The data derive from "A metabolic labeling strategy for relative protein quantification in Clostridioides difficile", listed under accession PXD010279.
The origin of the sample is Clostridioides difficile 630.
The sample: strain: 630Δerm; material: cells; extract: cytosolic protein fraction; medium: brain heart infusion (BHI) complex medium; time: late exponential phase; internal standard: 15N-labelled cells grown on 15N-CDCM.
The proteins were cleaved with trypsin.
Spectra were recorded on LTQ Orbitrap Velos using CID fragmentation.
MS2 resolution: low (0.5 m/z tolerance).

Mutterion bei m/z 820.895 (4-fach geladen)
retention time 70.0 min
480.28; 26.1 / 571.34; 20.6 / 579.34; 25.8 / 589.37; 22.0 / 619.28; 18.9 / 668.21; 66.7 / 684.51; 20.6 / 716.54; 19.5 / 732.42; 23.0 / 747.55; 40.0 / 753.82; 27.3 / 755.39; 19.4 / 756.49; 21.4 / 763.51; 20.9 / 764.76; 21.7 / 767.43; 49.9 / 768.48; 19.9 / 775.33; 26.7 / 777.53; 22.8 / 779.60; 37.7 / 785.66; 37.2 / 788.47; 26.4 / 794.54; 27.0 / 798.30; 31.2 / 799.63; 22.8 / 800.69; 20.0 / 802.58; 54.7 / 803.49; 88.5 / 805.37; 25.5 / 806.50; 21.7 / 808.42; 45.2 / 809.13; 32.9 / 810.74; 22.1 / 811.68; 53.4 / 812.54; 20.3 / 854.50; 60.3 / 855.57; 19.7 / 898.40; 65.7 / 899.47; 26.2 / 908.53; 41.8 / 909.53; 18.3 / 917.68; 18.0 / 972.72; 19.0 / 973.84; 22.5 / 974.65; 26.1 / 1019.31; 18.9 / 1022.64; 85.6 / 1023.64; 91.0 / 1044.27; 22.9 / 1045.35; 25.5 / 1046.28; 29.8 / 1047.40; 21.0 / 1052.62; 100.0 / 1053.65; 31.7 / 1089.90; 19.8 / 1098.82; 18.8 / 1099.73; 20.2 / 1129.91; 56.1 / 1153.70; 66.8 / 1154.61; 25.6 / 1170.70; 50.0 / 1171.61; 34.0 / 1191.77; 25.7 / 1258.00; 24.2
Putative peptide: LIGEKVDVPAPDVNTN(deam)GQIM(ox)SWMVDEYNK as its M+1 isotope [uncertain]; or LIGEKVDVPAPDVN(deam)TNGQIM(ox)SWMVDEYNK as its M+1 isotope [outside chance]
Explained peaks for the leading candidate: 668.21 is y5, 716.54 is y11(2+), 755.39 is b7, 767.43 is y6, 768.48 is y6+i, 809.13 is y13(2+), 854.50 is b8, 855.57 is b8+i, 898.40 is y7, 899.47 is y7+i, 972.72 is b19-H2O(2+), 973.84 is y16(2+), 1022.64 is b10, 1023.64 is y17(2+), 1098.82 is b21(2+), 1129.91 is y19(2+), 1191.77 is b22(2+)